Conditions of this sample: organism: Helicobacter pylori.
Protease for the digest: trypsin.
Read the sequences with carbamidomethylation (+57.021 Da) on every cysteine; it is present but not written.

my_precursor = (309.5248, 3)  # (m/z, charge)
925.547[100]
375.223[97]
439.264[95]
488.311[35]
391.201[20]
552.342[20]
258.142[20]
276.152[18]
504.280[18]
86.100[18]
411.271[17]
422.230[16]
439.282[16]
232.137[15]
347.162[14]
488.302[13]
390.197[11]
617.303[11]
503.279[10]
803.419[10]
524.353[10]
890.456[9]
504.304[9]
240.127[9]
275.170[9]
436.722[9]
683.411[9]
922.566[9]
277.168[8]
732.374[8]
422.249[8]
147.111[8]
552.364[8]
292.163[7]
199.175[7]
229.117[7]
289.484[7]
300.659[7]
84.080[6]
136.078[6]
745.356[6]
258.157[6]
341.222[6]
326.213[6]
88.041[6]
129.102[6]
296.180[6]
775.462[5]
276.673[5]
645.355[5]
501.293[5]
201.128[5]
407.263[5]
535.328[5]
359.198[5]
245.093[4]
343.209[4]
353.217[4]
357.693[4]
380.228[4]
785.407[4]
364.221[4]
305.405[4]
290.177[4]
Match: NKPVLVEK (95%)
Modifications: none | Chemical formula: C42H75N11O12 | Precursor error: -7.6 ppm | Matched intensity: 43% | Cleavages seen: 4 of 7 | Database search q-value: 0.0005 | Observed mass: 925.553 Da
Fragment ions: 84.080 immonium K-NH3, 129.102 y1-H2O, 147.111 y1, 258.142 y2-H2O, 276.152 y2, 276.673 b5++, 326.213 b6++, 375.223 y3, 411.271 a4, 422.230 b4-NH3, 439.264 b4, 488.311 y4, 524.353 a5, 535.328 b5-NH3, 552.342 b5